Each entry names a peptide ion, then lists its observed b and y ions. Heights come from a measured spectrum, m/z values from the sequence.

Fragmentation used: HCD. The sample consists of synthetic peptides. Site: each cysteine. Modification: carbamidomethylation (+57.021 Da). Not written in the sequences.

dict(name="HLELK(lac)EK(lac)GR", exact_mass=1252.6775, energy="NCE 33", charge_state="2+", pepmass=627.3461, peakList={1003.542: (1000, "y7+"), 251.150: (540, "b2+"), 1116.626: (491, "y8+"), 874.499: (305, "y6+"), 761.415: (158, "y5+"), 175.119: (126, "y1+"), 432.257: (95, "y3+"), 561.299: (82, "y4+"), 380.193: (76, "b3+"), 232.140: (63, "y2+"), 493.277: (36, "b4+"), 822.436: (23, "b6+"), 693.393: (23, "b5+")})

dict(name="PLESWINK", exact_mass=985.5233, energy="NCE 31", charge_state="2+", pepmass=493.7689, peakList={147.113: (1000, "y1+"), 776.394: (971, "y6+"), 211.144: (738, "b2+"), 261.156: (664, "y2+"), 889.478: (613, "y7+"), 647.351: (419, "y5+"), 374.240: (246, "y3+"), 340.187: (242, "b3+"), 445.243: (242, "y7++"), 613.298: (207, "b5+"), 427.219: (187, "b4+"), 560.319: (173, "y4+"), 726.382: (70, "b6+"), 840.425: (17, "b7+")})

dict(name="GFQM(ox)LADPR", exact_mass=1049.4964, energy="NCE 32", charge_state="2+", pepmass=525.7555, peakList={272.172: (1000, "y2+"), 175.119: (153, "y1+"), 876.392: (135, "b8+"), 333.156: (88, "b3+"), 718.355: (73, "y6+"), 480.191: (47, "b4+"), 205.097: (44, "b2+"), 458.236: (42, "y4+"), 571.320: (41, "y5+"), 497.245: (35, "y8++"), 779.339: (30, "b7+"), 593.275: (26, "b5+"), 387.199: (16, "y3+"), 846.414: (15, "y7+"), 664.312: (10, "b6+"), 423.711: (3, "y7++")})

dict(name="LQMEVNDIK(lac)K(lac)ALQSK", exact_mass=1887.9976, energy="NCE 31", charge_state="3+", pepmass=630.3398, peakList={746.441: (1000, "y6+"), 946.557: (795, "y7+"), 242.150: (695, "b2+"), 546.325: (533, "y5+"), 234.145: (460, "y2+"), 362.203: (329, "y3+"), 502.233: (328, "b4+"), 475.287: (315, "y4+"), 147.113: (266, "y1+"), 601.301: (215, "b5+"), 830.371: (204, "b7+"), 373.190: (202, "b3+"), 473.782: (149, "y7++"), 1143.571: (129, "b9+"), 373.724: (75, "y6++"), 715.344: (72, "b6+"), 572.289: (68, "b9++"), 1288.711: (50, "y10+"), 1174.668: (48, "y9+"), 530.324: (47, "y8++"), 943.455: (45, "b8+"), 1387.779: (33, "y11+"), 644.859: (16, "y10++"), 1516.822: (13, "y12+"), 694.393: (8, "y11++"), 1414.725: (6, "b11+"), 828.437: (5, "b13++"), 758.914: (5, "y12++"), 824.435: (5, "y13++")})

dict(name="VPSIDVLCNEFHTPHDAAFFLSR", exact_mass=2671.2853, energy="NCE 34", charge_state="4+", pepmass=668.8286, peakList={1160.585: (1000, "y10+"), 811.446: (556, "y7+"), 926.473: (467, "y8+"), 740.409: (381, "y6+"), 522.303: (377, "y4+"), 974.942: (365, "y16++"), 1031.484: (346, "y17++"), 512.271: (326, "b5+"), 532.270: (253, "y9++"), 375.235: (247, "y3+"), 1261.632: (244, "y11+"), 175.119: (231, "y1+"), 197.128: (222, "b2+"), 966.949: (183, "b17++"), 1138.531: (182, "y19++"), 894.926: (180, "y15++"), 687.992: (136, "y17+++"), 580.796: (135, "y10++"), 759.357: (128, "y19+++"), 1398.691: (123, "y12+"), 284.160: (116, "b3+"), 1063.532: (112, "y9+"), 262.151: (111, "y2+"), 699.849: (107, "y12++"), 1081.018: (105, "y18++"), 650.297: (100, "y16+++"), 837.905: (87, "y14++"), 611.340: (85, "b6+"), 773.383: (82, "y13++"), 826.062: (59, "y21+++"), 631.320: (54, "y11++"), 644.969: (46, "b17+++"), 858.413: (35, "y22+++"), 397.245: (25, "b4+")})

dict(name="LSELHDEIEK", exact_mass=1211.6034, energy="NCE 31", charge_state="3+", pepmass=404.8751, peakList={550.267: (1000, "y9++"), 147.113: (528, "y1+"), 442.230: (334, "y7++"), 385.688: (295, "y6++"), 770.368: (256, "y6+"), 201.123: (219, "b2+"), 633.309: (188, "y5+"), 883.452: (130, "y7+"), 506.751: (101, "y8++"), 824.378: (92, "b7+"), 276.155: (80, "y2+"), 330.166: (53, "b3+"), 389.239: (53, "y3+"), 518.282: (39, "y4+"), 580.309: (15, "b5+"), 317.158: (12, "y5++"), 412.693: (7, "b7++"), 937.463: (4, "b8+"), 533.756: (4, "b9++"), 1012.495: (1, "y8+")})

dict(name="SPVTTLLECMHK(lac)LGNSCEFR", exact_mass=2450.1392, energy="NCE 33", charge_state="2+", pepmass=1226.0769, peakList={185.092: (1000, "b2+"), 284.160: (970, "b3+"), 175.119: (860, "y1+"), 322.187: (525, "y2+"), 486.256: (503, "b5+")})

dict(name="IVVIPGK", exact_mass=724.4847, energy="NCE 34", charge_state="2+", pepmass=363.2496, peakList={301.187: (1000, "y3+"), 204.134: (210, "y2+"), 147.113: (102, "y1+"), 213.160: (91, "b2+"), 414.271: (60, "y4+"), 513.340: (21, "y5+"), 612.408: (12, "y6+"), 312.228: (10, "b3+")})

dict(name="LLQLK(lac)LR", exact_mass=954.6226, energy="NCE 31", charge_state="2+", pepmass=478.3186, peakList={729.462: (1000, "y5+"), 601.403: (526, "y4+"), 227.175: (301, "b2+"), 488.319: (250, "y3+"), 175.119: (204, "y1+"), 288.203: (156, "y2+"), 842.546: (148, "y6+"), 355.234: (108, "b3+"), 365.235: (51, "y5++"), 421.777: (33, "y6++"), 301.205: (9, "y4++"), 468.318: (6, "b4+"), 668.434: (6, "b5+"), 781.518: (2, "b6+")})